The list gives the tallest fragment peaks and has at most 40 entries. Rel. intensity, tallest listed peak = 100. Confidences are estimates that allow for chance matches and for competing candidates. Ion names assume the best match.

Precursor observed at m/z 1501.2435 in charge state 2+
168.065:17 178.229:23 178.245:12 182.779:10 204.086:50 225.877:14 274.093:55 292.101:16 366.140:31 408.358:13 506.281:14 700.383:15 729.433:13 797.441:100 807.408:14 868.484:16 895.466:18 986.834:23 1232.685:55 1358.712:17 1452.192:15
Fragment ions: [(506.281, "y4"), (700.383, "y6"), (797.441, "y7"), (868.484, "y8"), (895.466, "b8"), (1232.685, "y12"), (1358.712, "y14-H3PO4")]
Suggested sequence: ALELEPLELEGS(ph)LAGS(ph)PPGLAPPPPPHR
Reliability: fairly confident
Runners-up: n/a
Monoisotopic mass: 3000.4399 Da; Precursor error: +10.8 ppm; Share of listed intensity explained: 43%; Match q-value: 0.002; Precursor neutral mass: 3000.472 Da; Residues whose order the peaks leave open: A1-E8, L9-S16, P17-L20, P25-R28

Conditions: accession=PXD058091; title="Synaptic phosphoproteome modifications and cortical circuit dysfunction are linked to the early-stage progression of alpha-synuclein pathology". Species sampled: Mus musculus. Experimental condition: strain: C57; material: sensorimotor cortex homogenate; treatment: alpha-synuclein preformed fibrils; time: 3 months post-injection; extract: phosphopeptide enrichment (PolyMAC). Peptides were produced with trypsin as the protease. Instrument: Orbitrap Fusion Lumos, HCD.